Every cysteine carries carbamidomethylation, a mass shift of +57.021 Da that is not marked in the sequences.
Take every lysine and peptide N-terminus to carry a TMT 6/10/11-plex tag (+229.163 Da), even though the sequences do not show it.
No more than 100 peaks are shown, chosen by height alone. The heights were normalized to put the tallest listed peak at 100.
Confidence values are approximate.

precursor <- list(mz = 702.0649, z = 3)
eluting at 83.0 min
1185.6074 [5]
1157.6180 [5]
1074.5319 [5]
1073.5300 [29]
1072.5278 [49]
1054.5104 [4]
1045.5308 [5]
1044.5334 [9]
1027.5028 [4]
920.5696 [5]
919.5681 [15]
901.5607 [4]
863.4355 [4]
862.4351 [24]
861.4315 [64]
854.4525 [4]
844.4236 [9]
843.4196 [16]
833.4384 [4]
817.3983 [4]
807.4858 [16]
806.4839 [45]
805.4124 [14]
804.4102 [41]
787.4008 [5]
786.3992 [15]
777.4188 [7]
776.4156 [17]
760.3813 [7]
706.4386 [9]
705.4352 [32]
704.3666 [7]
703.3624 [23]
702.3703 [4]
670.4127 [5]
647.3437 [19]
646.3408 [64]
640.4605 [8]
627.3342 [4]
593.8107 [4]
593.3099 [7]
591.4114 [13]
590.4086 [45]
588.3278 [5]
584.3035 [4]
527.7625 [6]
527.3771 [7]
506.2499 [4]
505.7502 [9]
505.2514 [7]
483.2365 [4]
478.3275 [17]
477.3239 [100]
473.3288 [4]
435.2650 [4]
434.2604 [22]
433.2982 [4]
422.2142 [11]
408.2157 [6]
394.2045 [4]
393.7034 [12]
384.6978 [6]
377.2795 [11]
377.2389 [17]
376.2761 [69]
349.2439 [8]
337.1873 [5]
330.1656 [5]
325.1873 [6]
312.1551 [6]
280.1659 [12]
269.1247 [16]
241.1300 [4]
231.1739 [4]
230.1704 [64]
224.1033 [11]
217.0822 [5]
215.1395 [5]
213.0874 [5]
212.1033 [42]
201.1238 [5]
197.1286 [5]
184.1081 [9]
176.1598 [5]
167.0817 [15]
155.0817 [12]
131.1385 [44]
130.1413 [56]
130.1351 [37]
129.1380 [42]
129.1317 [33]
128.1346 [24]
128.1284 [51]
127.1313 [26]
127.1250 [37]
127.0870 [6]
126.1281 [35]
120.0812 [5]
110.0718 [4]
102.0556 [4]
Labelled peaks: 376.2761 y1, 477.3239 y2, 590.4086 y3, 705.4352 y4, 806.4839 y5, 919.5681 y6, 377.2389 b1, 434.2604 b2, 646.3408 b4, 804.4102 b6, 861.4315 b7, 1072.5278 b9, 1185.6074 b10, 901.5607 y6-H2O, 786.3992 b6-H2O, 843.4196 b7-H2O, 1054.5104 b9-H2O, 349.2439 a1, 776.4156 a6, 833.4384 a7, 1044.5334 a9, 1157.6180 a10, 127.0870 internal GP-CO, 155.0817 internal GP, 184.1081 internal PN-CO, 197.1286 internal LT-H2O, 212.1033 internal PN, 213.0874 internal PD, 215.1395 internal LT, 217.0822 internal TD, 269.1247 internal GPN, 312.1551 internal LTD-H2O, 325.1873 internal PNI, 330.1656 internal LTD, 120.0812 imm. F, 230.1704 intact tag, 126.1281 reporter ion, 127.1250 reporter ion, 127.1313 reporter ion, 128.1284 reporter ion, 128.1346 reporter ion, 129.1317 reporter ion, 129.1380 reporter ion, 130.1351 reporter ion, 130.1413 reporter ion, 131.1385 reporter ion, 231.1739 intact tag M+1, 377.2795 y1 M+1, 435.2650 b2 M+1, 478.3275 y2 M+1, 591.4114 y3 M+1, 647.3437 b4 M+1, 706.4386 y4 M+1, 777.4188 a6 M+1, 787.4008 b6-H2O M+1, 805.4124 b6 M+1, 807.4858 y5 M+1, 844.4236 b7-H2O M+1, 862.4351 b7 M+1, 863.4355 b7 M+2, 920.5696 y6 M+1, 1045.5308 a9 M+1, 1073.5300 b9 M+1, 1074.5319 b9 M+2
Candidate: FGPDGTGPNILTDITK
ID confidence: confident
PTMs: only the fixed ones
Elemental formula: C89[13C]8H156N20[15N]2O29
Theoretical neutral mass: 2103.1618 Da
Precursor error: +5.3 ppm
Bond coverage: 12 of 15
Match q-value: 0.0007
From protein: Elongation factor 2 (Eef2, P58252)
Protein positions: 652-667
Organism: Mus musculus
Observed mass: 2103.173 Da
Specificity: one end was not made by the enzyme
Order not shown by the fragments: P3-D4, G5-T6, P8-N9

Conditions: The sample is from Mus musculus. Protease for the digest: trypsin. These spectra were measured on Q Exactive HF.